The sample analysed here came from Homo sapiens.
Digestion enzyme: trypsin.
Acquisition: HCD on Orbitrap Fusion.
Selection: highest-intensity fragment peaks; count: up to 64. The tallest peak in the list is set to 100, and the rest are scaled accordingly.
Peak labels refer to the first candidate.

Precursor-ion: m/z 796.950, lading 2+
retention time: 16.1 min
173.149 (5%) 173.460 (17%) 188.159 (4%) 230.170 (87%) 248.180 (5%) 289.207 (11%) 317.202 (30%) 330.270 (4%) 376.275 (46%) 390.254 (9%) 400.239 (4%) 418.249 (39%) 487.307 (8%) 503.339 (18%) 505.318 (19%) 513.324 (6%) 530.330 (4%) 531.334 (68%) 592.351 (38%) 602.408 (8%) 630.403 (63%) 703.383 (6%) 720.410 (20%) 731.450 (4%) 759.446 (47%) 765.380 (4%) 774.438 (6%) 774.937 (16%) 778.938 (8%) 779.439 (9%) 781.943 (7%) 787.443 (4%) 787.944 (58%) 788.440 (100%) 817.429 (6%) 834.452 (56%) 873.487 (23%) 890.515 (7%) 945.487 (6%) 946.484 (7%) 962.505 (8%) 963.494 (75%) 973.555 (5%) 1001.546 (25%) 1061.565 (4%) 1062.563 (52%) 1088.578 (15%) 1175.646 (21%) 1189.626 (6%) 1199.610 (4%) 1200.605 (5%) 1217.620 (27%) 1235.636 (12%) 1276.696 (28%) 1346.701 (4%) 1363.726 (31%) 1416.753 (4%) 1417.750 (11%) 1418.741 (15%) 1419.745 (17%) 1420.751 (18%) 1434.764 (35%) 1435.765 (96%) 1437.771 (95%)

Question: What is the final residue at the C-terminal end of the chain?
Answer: That is lysine (K).

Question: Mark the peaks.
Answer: 376.275 is y1 | 505.318 is y2 | 592.351 is y3 | 720.410 is y4 | 834.452 is y5 | 963.494 is y6 | 1062.563 is y7 | 1175.646 is y8 | 1276.696 is y9 | 317.202 is b1 | 418.249 is b2 | 531.334 is b3 | 630.403 is b4 | 759.446 is b5 | 873.487 is b6 | 1001.546 is b7 | 1088.578 is b8 | 1217.620 is b9 | 487.307 is y2-H2O | 703.383 is y4-NH3 | 817.429 is y5-NH3 | 945.487 is y6-H2O | 400.239 is b2-H2O | 513.324 is b3-H2O | 1199.610 is b9-H2O | 1200.605 is b9-NH3 | 289.207 is a1 | 390.254 is a2 | 503.339 is a3 | 602.408 is a4 | 731.450 is a5 | 973.555 is a7 | 1189.626 is a9 | 787.944 is parent-H2O^2+ | 788.440 is parent-NH3^2+ | 230.170 is tag ion | 946.484 is y6-H2O isotope

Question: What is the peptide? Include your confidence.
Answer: [TMT6plex]-STLVENQSEK[TMT6plex]
Conf.: 0.99

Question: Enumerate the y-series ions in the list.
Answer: y1, y2, y3, y4, y5, y6, y7, y8 and y9.

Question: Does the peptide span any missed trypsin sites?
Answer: Count: 0.

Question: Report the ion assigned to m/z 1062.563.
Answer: m/z 1062.563 is identified as y7, representing the last 7 residues (VENQSEK), charge 1+.